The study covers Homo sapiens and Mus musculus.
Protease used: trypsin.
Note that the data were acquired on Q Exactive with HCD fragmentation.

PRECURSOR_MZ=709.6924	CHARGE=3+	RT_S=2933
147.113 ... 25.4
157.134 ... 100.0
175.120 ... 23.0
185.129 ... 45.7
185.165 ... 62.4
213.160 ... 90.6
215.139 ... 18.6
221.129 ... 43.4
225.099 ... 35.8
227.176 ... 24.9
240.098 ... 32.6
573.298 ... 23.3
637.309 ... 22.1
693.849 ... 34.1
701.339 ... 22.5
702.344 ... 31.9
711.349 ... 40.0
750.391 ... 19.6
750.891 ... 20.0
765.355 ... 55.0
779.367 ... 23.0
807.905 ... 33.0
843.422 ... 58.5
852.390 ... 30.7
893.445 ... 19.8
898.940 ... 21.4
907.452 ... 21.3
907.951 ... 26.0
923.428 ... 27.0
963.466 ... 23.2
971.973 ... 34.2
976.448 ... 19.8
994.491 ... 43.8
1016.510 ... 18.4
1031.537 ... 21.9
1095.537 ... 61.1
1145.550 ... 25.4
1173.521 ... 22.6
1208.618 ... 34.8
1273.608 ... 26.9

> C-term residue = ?
Arginine, R.

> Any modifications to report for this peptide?
Nope.

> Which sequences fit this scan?
AIEQADLLQEDAKEAETPR
Posterior probability: 99%

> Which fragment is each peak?
157.134 a2
175.120 y1
185.129 b2
227.176 internal-LL
573.298 y5
637.309 y11(2+)
693.849 y12(2+)
702.344 y6
750.391 y13(2+)
750.891 y13(2+) 13C
807.905 y14(2+)
843.422 y15(2+)
898.940 y16-NH3(2+)
907.452 y16(2+)
907.951 y16(2+) 13C
963.466 y17-NH3(2+)
971.973 y17(2+)
1016.510 y9
1145.550 y10
1273.608 y11

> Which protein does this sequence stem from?
AP-1 complex subunit sigma-2 (Ap1s2, Q9DB50, Mus musculus), residues 133 to 151.